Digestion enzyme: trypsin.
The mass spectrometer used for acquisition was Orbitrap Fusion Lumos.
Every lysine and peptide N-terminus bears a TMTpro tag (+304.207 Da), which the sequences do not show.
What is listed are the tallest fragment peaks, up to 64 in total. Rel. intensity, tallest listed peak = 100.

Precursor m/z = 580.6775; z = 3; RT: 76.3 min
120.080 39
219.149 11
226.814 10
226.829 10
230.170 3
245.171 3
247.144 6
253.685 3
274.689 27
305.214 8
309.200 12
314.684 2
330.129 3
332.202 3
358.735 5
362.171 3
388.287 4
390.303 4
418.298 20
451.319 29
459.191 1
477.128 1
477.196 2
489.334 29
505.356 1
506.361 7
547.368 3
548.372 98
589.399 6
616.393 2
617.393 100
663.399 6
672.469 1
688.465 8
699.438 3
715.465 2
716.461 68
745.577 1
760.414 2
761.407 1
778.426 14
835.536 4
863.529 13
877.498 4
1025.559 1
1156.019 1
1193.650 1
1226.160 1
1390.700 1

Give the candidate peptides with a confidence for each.
LAQVFVDDPK
P(correct): 0.99

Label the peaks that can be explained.
120.080 (imm F), 219.149 (internal VF-CO), 247.144 (internal VF), 274.689 (y2(2+)), 305.214 (cleaved tag), 330.129 (internal VDD), 332.202 (y3(2+)), 362.171 (internal FVD), 390.303 (a1), 418.298 (b1), 451.319 (y1), 477.196 (internal FVDD), 489.334 (b2), 548.372 (y2), 589.399 (a3), 617.393 (b3), 663.399 (y3), 688.465 (a4), 699.438 (b4-NH3), 716.461 (b4), 760.414 (y4-H2O), 778.426 (y4), 835.536 (a5), 863.529 (b5), 877.498 (y5)

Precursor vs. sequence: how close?
Taking 580.6778 as the calculated m/z, the error equals -0.5 ppm.

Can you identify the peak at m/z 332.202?
At m/z 332.202 the ion is y3(2+), which denotes the last 3 residues (DPK), charge 2+.

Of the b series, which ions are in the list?
b1, b2, b3, b4 and b5.